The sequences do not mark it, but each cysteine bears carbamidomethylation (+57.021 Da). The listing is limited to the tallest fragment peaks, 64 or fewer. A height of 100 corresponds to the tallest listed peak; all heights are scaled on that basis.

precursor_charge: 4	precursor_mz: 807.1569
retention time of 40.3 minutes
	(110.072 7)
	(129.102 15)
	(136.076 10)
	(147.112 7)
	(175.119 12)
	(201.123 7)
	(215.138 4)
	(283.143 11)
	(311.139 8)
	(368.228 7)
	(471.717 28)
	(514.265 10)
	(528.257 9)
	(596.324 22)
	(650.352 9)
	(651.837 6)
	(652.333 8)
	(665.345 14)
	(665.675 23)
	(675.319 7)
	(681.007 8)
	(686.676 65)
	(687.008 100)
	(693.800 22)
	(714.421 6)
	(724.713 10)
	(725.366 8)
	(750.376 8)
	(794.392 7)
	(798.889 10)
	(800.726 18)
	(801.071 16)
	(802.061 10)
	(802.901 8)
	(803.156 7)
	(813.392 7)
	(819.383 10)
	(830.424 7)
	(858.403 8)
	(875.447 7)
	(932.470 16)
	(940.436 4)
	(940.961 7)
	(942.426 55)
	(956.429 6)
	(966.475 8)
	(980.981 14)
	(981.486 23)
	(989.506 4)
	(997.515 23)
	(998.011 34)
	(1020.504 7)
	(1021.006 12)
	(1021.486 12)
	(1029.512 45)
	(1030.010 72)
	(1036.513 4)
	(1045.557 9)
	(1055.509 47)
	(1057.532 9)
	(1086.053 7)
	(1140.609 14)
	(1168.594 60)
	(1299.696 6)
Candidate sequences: {"VANREENEILPPDHLNGVKLEM[Oxidation]DGHLNR": 0.90}
Mods: oxidation on M22
Elemental formula: C136H221N43O46S
Monoisotopic mass: 3224.5997 Da
Mass error: -0.4 ppm
Bond coverage: 6 of 27
Protein: 45 kDa calcium-binding protein (SDF4, Q9BRK5)
Annotated peaks: {"110.072": "immonium H", "175.119": "y1+", "471.717": "b8++", "528.257": "b9++", "596.324": "y5+", "686.676": "y18+++", "687.008": "y18+++ isotope", "794.392": "y7-CH4SO+", "798.889": "b14-H2O++", "802.901": "parent-NH3++++", "803.156": "parent-NH3++++ isotope", "940.961": "b17-H2O++", "942.426": "b8+", "980.981": "y17++", "981.486": "y17++ isotope", "997.515": "y18-CH4SO++", "998.011": "y18-CH4SO++ isotope", "1020.504": "y18-H2O++", "1021.006": "y18-NH3++", "1029.512": "y18++", "1030.010": "y18++ isotope", "1036.513": "y9-CH4SO+", "1055.509": "b9+", "1086.053": "y19++", "1168.594": "b10+"}

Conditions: Organism of origin: Homo sapiens. Cleaved with trypsin. The data were collected using HCD fragmentation.